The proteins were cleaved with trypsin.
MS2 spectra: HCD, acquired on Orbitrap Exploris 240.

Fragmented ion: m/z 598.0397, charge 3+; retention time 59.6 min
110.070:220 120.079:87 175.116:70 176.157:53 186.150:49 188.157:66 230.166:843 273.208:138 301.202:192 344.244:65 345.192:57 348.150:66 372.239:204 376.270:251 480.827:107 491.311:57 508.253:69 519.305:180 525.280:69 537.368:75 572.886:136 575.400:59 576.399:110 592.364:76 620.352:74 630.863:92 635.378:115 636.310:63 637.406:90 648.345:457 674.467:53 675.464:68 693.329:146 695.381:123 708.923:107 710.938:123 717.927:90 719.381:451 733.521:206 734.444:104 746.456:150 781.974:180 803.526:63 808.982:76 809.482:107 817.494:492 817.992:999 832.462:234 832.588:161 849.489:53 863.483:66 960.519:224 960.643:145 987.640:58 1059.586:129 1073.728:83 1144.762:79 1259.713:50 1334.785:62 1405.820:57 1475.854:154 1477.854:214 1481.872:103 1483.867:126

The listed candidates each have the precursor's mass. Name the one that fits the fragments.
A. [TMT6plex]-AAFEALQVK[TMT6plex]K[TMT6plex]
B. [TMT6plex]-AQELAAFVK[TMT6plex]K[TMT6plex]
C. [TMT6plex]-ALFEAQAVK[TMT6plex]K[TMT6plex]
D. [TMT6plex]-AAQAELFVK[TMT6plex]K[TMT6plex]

Candidate A. The b and y ions that match come to 21 for A, 8 for B, 8 for C and 10 for D.

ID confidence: 99%
Annotation:
230.17: intact tag
648.35: b4
719.38: b5
376.27: y1
832.46: b6
960.52: b7
733.52: y2
372.24: b2
301.20: b1
519.31: b3
832.59: y3
746.46: y9(2+)
960.64: y4
273.21: a1
572.89: y6(2+)
1059.59: b8
710.94: y8(2+)
708.92: b9(2+)
480.83: y4(2+)
637.41: y7(2+)
120.08: imm F
1073.73: y5
1144.76: y6
592.36: precursor-NH3(3+)
537.37: y5(2+)
620.35: a4
348.15: internal AFE
344.24: a2
491.31: a3
Looks chimeric with: [TMT6plex]-DYQGPLK[TMT6plex]EHEVTIFVR (4+), giving y1 175.12, b2 508.25, y5 635.38, b3 636.31, b4 693.33, y6 734.44, y7 863.48